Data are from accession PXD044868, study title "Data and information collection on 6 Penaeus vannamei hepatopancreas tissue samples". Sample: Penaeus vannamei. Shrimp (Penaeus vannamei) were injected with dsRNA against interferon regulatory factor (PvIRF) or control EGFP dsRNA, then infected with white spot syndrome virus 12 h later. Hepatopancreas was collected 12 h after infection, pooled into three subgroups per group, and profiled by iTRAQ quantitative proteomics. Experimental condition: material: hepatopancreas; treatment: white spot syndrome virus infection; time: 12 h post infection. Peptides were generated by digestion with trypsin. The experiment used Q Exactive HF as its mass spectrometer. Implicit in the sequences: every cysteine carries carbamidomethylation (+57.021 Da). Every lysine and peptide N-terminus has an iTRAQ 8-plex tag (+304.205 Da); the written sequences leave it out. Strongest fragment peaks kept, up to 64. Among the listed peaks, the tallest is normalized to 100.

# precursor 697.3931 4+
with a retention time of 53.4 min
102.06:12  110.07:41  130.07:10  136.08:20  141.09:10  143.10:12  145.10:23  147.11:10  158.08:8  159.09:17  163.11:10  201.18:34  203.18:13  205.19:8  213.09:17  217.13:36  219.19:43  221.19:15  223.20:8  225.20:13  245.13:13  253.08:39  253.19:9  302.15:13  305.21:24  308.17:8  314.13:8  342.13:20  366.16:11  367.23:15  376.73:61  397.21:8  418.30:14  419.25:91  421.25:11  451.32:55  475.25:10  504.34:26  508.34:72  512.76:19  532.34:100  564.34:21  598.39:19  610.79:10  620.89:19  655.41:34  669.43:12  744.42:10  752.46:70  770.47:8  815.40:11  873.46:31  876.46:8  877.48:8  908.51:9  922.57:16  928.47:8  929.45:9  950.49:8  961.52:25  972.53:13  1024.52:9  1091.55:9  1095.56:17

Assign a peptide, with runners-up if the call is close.
  NIPN[Deamidated]EVTEAEIVHLGIPFGK (confidence 95%)

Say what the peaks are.
102.06	imm(E)
110.07	imm(H)
213.09	PN[Deamidated] internal
217.13	PF-CO internal
245.13	PF internal
302.15	PFG internal
308.17	HLG internal
342.13	PN[Deamidated]E internal
376.73	y4 2+
419.25	b1
421.25	HLGI internal
451.32	y1
504.34	a2
508.34	y2
532.34	b2
655.41	y3
744.42	b4
752.46	y4
873.46	b5
876.46	b13 2+
922.57	y6
961.52	b15 2+
972.53	b6